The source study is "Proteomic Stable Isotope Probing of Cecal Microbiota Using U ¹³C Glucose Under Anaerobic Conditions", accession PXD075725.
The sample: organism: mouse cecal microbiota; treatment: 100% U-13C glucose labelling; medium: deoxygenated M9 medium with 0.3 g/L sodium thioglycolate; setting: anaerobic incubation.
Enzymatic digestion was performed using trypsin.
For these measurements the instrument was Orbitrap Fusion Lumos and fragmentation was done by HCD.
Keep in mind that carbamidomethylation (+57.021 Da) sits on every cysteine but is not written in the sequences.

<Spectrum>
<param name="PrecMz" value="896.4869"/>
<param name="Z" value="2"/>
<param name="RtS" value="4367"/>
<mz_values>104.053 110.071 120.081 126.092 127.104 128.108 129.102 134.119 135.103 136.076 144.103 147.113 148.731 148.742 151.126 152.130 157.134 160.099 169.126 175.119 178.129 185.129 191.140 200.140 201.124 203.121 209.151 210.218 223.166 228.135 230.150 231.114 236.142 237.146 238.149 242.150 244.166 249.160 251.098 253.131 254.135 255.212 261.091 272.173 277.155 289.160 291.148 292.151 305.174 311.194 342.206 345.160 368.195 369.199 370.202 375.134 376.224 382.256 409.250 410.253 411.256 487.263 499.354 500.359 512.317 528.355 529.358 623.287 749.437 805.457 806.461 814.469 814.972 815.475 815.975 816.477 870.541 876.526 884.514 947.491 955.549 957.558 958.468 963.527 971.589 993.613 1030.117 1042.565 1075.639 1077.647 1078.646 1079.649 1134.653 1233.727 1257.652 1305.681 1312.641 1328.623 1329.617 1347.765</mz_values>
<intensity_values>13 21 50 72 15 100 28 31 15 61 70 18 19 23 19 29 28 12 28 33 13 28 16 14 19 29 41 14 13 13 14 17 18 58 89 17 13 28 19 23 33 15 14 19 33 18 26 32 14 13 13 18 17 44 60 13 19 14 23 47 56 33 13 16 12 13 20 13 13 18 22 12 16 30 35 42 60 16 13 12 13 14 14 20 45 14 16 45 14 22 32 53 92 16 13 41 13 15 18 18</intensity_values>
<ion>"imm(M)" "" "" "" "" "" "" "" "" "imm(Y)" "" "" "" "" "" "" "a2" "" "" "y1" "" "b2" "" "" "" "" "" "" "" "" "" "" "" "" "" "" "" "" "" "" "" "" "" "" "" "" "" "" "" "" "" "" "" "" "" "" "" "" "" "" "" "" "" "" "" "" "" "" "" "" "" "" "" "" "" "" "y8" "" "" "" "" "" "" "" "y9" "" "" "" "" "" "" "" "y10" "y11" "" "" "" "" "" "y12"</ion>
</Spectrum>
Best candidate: LAMENVYTPTALILSR
P(correct): 90%
Could also be: -
Mods: none; Chemical formula: C80H134N20O24S; Calculated mass: 1790.9601 Da; Matched intensity: 15%; Bond coverage: 7 of 15; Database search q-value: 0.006; Observed mass: 1790.959 Da